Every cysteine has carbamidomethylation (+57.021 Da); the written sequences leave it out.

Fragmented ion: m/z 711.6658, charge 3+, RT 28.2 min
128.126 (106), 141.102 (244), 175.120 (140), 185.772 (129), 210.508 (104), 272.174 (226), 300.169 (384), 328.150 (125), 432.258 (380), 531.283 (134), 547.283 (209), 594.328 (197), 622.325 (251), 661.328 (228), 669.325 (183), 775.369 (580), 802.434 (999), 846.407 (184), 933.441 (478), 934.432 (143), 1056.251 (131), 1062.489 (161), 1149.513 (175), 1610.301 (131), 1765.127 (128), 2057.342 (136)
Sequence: LWTQPTEQSESANNDGVTR
Confidence in the match: confident, 99%
Modifications: none | Calculated monoisotopic mass: 2131.9770 Da | Mass error: -0.7 ppm | Explained intensity: 52% | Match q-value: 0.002 | From protein: Uncharacterized protein YLR407W (YLR407W, Q06070) | Position in protein: 153-171 | Specificity: one end was not made by the enzyme | Residues the ladder does not order: L1-W2, T3-Q8, G16-T18
Ion assignments: y1 at 175.120, a2 at 272.174, b2 at 300.169, int(PTE) at 328.150, y4 at 432.258, y5 at 547.283, y6 at 661.328, y7 at 775.369, y8 at 846.407, y9 at 933.441, y10 at 1062.489, y11 at 1149.513

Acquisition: Species listed for the study: Escherichia coli and Saccharomyces cerevisiae. Recorded for this sample: material: recombinant Trx-Pol32 RBM (aa 248-264) fusion protein expressed in E. coli; treatment: in vitro kinase reaction with TAP-tagged Cka2. The digesting enzyme was trypsin. Spectra from Orbitrap Exploris 480, fragmentation method HCD.